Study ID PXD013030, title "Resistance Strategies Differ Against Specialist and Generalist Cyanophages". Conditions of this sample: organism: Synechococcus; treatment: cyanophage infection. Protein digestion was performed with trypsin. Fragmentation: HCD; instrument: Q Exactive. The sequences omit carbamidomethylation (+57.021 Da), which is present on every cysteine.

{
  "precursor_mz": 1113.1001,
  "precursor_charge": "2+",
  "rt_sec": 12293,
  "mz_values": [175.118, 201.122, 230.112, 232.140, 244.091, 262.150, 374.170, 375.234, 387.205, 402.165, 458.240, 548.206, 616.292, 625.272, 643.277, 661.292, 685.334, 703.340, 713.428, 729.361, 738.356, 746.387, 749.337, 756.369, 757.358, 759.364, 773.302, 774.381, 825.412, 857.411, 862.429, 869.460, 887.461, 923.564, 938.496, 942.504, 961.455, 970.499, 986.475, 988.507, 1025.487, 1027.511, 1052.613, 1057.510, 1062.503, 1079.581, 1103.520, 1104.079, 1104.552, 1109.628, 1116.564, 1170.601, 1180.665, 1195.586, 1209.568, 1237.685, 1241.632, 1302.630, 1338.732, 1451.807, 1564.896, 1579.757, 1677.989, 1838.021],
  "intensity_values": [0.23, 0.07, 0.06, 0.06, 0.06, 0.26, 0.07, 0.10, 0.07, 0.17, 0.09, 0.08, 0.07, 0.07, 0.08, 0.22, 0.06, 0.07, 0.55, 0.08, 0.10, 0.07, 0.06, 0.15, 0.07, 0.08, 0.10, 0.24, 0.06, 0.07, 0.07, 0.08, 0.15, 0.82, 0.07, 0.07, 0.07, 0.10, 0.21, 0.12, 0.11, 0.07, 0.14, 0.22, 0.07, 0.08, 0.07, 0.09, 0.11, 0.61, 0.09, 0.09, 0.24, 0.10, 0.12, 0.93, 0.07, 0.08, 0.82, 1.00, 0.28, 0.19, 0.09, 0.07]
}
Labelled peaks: 175.118 = y1; 262.150 = y2; 375.234 = y3; 713.428 = y6; 923.564 = y8; 1052.613 = y9; 1109.628 = y10; 1180.665 = y11; 1237.685 = y12; 1338.732 = y13; 1451.807 = y14; 1564.896 = y15; 1677.989 = y16; 1838.021 = y17; 548.206 = b5; 661.292 = b6; 774.381 = b7; 887.461 = b8; 988.507 = b9; 1116.564 = b11; 1302.630 = b13; 643.277 = b6-H2O; 756.369 = b7-H2O; 757.358 = b7-NH3; 869.460 = b8-H2O; 970.499 = b9-H2O; 1027.511 = b10-H2O; 746.387 = a7; 1104.079 = parent-H2O(2+); 201.122 = IS internal; 230.112 = TQ internal; 387.205 = CLI internal
Ranked matches:
#1 ASTQCLILTGAGEPLPQLISR: 99%
Explained intensity: 73%
Measured neutral mass: 2224.186 Da
Residues the ladder does not order: A1-Q4, P14-L15, P16-L18